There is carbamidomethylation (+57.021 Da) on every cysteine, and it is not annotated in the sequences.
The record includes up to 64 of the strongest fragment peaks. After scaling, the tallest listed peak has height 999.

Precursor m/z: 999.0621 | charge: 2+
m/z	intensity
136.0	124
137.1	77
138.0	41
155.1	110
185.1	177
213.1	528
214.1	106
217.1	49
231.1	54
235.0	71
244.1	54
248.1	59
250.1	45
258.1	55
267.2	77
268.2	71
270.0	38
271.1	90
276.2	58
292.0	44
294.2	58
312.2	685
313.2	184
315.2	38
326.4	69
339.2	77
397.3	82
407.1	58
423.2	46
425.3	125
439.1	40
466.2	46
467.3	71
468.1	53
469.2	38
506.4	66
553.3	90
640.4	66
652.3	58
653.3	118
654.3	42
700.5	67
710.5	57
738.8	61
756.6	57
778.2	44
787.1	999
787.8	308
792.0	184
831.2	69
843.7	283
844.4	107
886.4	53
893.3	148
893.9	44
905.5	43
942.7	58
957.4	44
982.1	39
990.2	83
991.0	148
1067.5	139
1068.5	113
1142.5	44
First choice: IVVLPGDHVGQEITAEAIK[+8.0142]
Reliability: confident, 99%
Modified residues: a heavy SILAC label on K19
Elemental formula: C83[13C]6H149N21[15N]2O28
Theoretical neutral mass: 1996.1084 Da
Error: +0.6 ppm
Share of listed intensity explained: 55%
Residues whose order the peaks leave open: I1-V2, P5-D7, H8-V9, G10-I13, T14-E16
Peak assignments:
* 155.1 = y1
* 185.1 = a2
* 213.1 = b2
* 250.1 = y2-18
* 268.2 = y2
* 294.2 = b3-18
* 312.2 = b3
* 339.2 = y3
* 397.3 = a4
* 425.3 = b4
* 640.4 = y6
* 652.3 = y12^2+
* 787.1 = y15^2+
* 843.7 = y16^2+
* 893.3 = y17^2+
* 990.2 = p-18^2+
* 991.0 = p-17^2+
* 1067.5 = y10
* 1068.5 = y10 M+1

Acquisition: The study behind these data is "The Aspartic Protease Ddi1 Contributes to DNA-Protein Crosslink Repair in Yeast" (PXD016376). Species sampled: Saccharomyces cerevisiae. The study asks whether the conserved aspartic protease Ddi1 helps repair DNA-protein crosslinks in budding yeast. Chromatin from yeast lacking WSS1 and DDI1, complemented with either wild-type DDI1 or the protease-dead ddi1-D220A and treated with hydroxyurea, was compared by SILAC proteomics. Conditions of this sample: material: chromatin fraction. The proteins underwent trypsin digestion. Acquisition: HCD on Orbitrap Fusion. MS2 resolution: low (0.5 m/z tolerance).